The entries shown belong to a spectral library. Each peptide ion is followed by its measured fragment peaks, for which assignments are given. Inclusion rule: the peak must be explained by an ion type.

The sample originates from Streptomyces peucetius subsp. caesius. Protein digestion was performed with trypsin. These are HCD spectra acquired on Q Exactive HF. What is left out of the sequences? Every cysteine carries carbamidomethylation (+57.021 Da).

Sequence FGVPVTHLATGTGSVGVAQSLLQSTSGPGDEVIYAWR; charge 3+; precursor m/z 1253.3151
269.125 124 int(AQS-H2O)
270.106 84 int(PGD)
287.135 94 int(AQS)
304.167 60 b(3)
311.172 75 int(QSL-H2O)
327.131 45 int(GPGD)
329.181 87 int(QSL)
344.171 78 y(2)-NH3
361.199 440 y(2)
399.151 62 int(PGDE)
400.221 51 int(AQSL)
432.236 624 y(3)
442.267 71 int(QSLL)
498.220 59 int(PGDEV)
548.319 76 int(PVTHL)
595.299 999 y(4)
603.304 54 y(10) 2+
619.355 80 int(PVTHLA)
654.341 52 b(14)-H2O 2+
703.875 52 b(15)-H2O 2+
708.384 482 y(5)
732.393 83 b(16)-H2O 2+
738.396 105 b(7)
741.393 92 b(16) 2+
781.917 52 b(17)-H2O 2+
782.414 75 b(17)-H2O 2+ isotope
790.922 58 b(17) 2+
807.452 231 y(6)
817.429 45 b(18)-H2O 2+
826.438 48 b(18) 2+
851.477 182 b(8)
922.515 229 b(9)
924.981 77 b(20)-H2O 2+
936.495 383 y(7)
1005.548 94 b(10)-H2O
1023.557 145 b(10)
1051.533 100 y(8)
1080.580 66 b(11)
1108.542 92 y(9)
1163.609 80 b(12)-H2O
1181.637 102 b(12)
1205.595 956 y(10)
1238.651 62 b(13)
1262.619 971 y(11)
1280.653 44 y(25)-NH3 2+
1307.679 84 b(14)-H2O
1325.697 99 b(14)
1331.630 43 y(12)-H2O
1332.643 51 y(12)-NH3
1349.651 786 y(12)
1406.739 183 b(15)-H2O
1424.744 179 b(15)
1450.698 390 y(13)
1481.773 106 b(16)
1519.720 73 y(14)-H2O
1537.733 679 y(14)
1580.842 277 b(17)
1647.759 92 y(15)-H2O
1648.757 192 y(15)-NH3
1651.865 191 b(18)
1665.783 304 y(15)
1778.874 218 y(16)
1779.889 304 y(16) isotope
1866.967 44 b(20)
1978.971 87 y(18)
Confidence: near certain

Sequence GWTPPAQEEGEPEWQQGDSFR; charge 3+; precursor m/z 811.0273
171.113 63 int(TP-CO)
175.119 340 y(1)
187.071 116 int(EG)
195.113 58 int(PP)
199.107 352 int(TP)
200.108 53 int(TP) isotope
216.115 328 a(2)
227.103 654 int(EP)
240.098 92 int(QE-H2O)
244.108 869 b(2)
258.111 65 int(QE)
266.150 245 int(PPA)
297.156 157 int(PAQ)
315.145 167 int(WQ)
322.189 128 y(2)
345.155 216 b(3)
385.188 55 int(WTP)
394.209 309 int(PPAQ)
409.220 876 y(3)
413.181 188 int(PEW)
512.231 57 y(8) 2+
523.251 279 int(PPAQE)
541.243 137 int(PEWQ)
581.268 849 y(5)
616.274 76 y(10)-H2O 2+
625.287 358 y(10) 2+
652.295 247 int(PPAQEE)
669.295 56 int(PEWQQ)
691.313 125 y(6)-H2O
692.301 233 y(6)-NH3
709.325 999 y(6)
720.339 65 b(7)-H2O
738.357 53 b(7)
819.367 91 y(7)-H2O
820.360 360 y(7)-NH3
837.385 648 y(7)
1006.438 59 y(8)-NH3
1023.466 669 y(8)
1035.458 141 b(10)-H2O
1036.447 103 b(10)-NH3
1043.964 315 y(18) 2+
1152.510 123 y(9)
1164.494 105 b(11)-H2O
1165.488 107 b(11)-NH3
1182.503 97 b(11)
1232.526 117 y(10)-NH3
1249.560 793 y(10)
1435.624 128 y(12)
Confidence: near certain

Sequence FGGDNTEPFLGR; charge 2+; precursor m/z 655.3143
120.081 655 imm F
158.092 36 y(1)-NH3
175.119 84 y(1)
177.103 72 a(2)
198.087 29 int(NT-H2O)
205.097 146 b(2)
216.098 110 int(NT)
230.077 43 int(DN)
232.141 172 y(2)
245.128 47 int(PF)
262.120 67 b(3)
344.119 33 int(GGDN)
345.224 78 y(3)
377.147 45 b(4)
491.197 30 b(5)
492.293 64 y(4)
574.222 35 b(6)-H2O
589.346 999 y(5)
700.381 45 y(6)-H2O
718.388 160 y(6)
819.432 152 y(7)
916.456 45 y(8)-NH3
933.479 108 y(8)
1048.514 43 y(9)
1105.524 72 y(10)
1162.549 60 y(11)
Confidence: near certain

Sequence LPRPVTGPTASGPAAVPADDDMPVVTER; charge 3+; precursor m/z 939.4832
197.128 21 int(PV)
226.119 42 int(GPA)
240.134 109 int(PAA)
242.150 19 int(AAV)
254.161 33 int(PR)
258.145 22 int(VTG)
284.124 36 int(PAD)
297.155 20 int(GPAA)
313.151 33 int(ASGP)
399.151 39 int(PADD)
405.209 51 y(3)
450.281 19 int(PRPV)
504.276 23 y(4)
514.178 55 int(PADDD)
558.810 27 b(12)-H2O 2+
563.363 40 b(5)
567.816 20 b(12) 2+
586.316 26 y(5)-NH3
616.344 47 b(13) 2+
642.857 33 b(14)-H2O 2+
645.219 25 int(PADDDM)
651.863 90 b(14) 2+
672.809 124 y(12) 2+
678.369 22 b(15)-H2O 2+
678.875 23 b(15)-NH3 2+
687.383 113 b(15) 2+
700.400 182 y(6)
721.435 36 b(7)
722.339 27 y(13) 2+
736.914 39 b(16) 2+
737.416 39 b(16) 2+ isotope
831.439 253 y(7)
946.460 99 y(8)
962.572 28 a(10)
990.572 77 b(10)
1059.585 28 b(11)-H2O
1061.494 62 y(9)
1077.595 61 b(11)
1134.631 147 b(12)
1176.524 99 y(10)
1247.548 62 y(11)
1303.665 36 y(26) 2+
1326.591 31 y(12)-H2O
1344.612 999 y(12)
1373.750 68 b(15)
1443.669 62 y(13)
1444.828 130 a(16)
1472.838 133 b(16)
Confidence: near certain